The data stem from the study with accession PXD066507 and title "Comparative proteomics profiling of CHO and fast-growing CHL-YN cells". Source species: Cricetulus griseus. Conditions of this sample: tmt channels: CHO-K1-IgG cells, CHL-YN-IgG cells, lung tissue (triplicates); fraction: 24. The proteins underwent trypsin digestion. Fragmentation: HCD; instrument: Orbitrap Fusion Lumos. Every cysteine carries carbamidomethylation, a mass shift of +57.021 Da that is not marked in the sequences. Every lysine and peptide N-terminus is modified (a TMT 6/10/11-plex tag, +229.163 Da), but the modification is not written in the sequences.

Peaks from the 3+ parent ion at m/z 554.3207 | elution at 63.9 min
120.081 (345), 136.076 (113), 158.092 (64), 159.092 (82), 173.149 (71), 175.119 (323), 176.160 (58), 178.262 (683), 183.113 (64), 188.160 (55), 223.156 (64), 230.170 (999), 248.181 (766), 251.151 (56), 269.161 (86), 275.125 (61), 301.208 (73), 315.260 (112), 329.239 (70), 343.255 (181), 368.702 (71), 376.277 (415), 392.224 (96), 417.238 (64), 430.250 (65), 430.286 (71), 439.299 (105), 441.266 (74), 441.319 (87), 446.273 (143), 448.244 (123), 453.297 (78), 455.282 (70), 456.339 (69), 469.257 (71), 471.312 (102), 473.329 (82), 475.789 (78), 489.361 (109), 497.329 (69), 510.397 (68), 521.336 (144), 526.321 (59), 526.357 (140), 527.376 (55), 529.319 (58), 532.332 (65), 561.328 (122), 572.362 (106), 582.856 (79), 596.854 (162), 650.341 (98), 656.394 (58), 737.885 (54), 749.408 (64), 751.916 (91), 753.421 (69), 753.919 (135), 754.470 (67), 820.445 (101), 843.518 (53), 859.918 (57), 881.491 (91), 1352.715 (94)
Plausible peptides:
  AKEYLEFFR	80%
Precursor neutral mass: 1659.940 Da
Fragment matches:
cleaved tag	230.170
immonium F	120.081
y1	175.119
b6++	596.854
immonium Y	136.076
b4++	475.789
b1	301.208
y3	469.257
b5++	532.332
y1-NH3	158.092